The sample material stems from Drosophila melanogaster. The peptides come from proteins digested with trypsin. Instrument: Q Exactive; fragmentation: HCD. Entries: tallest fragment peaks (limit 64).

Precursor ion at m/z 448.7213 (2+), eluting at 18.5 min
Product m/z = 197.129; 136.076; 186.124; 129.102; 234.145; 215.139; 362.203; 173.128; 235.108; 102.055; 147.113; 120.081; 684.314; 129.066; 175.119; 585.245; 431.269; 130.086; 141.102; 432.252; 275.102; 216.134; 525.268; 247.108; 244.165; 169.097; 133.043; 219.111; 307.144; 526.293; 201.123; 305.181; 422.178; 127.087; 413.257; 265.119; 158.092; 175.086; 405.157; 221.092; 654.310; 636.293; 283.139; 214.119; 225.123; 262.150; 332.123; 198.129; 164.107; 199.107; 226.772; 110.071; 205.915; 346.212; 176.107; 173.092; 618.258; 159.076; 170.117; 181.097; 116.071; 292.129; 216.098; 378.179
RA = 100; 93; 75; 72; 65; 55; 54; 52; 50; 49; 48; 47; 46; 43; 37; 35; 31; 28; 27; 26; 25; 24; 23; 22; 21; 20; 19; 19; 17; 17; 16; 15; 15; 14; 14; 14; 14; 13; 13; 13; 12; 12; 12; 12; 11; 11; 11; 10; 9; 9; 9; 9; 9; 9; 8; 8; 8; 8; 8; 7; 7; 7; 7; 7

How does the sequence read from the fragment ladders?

For precursor m/z 448.7213 and charge 2+: neutral mass 895.428 Da.

Reading the y ions from the C-terminus, with water plus a proton (19.018) as the start:
y1 147.113: +128.095 = K
y2 234.145: +87.032 = S
y3 305.181: +71.036 = A
y4 362.203: +57.022 = G
y5 525.268: +163.065 = Y
y6 654.310: +129.042 = E
From the last y ion to the intact peptide (MH+): 242.13 = possibly E + L/I, or K + N

Combined: (242.13 Da)EYGASK. These steps give only the mass of each gap.

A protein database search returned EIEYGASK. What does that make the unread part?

242.13 = EI (calculated 242.127)
Calculated mass 895.429 Da; observed 895.428 Da.

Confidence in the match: 0.99
Labelled peaks: {"y1": 147.113, "y2": 234.145, "y3": 305.181, "y4": 362.203, "y5": 525.268, "y6": 654.310, "y1-H2O": 129.102, "y1-NH3": 130.086, "y2-H2O": 216.134, "y4-NH3^2+": 173.092, "y6-H2O": 636.293, "b2-H2O": 225.123, "a1": 102.055, "a2": 215.139, "int. GAS": 216.098, "int. YGA": 292.129, "imm. Y": 136.076}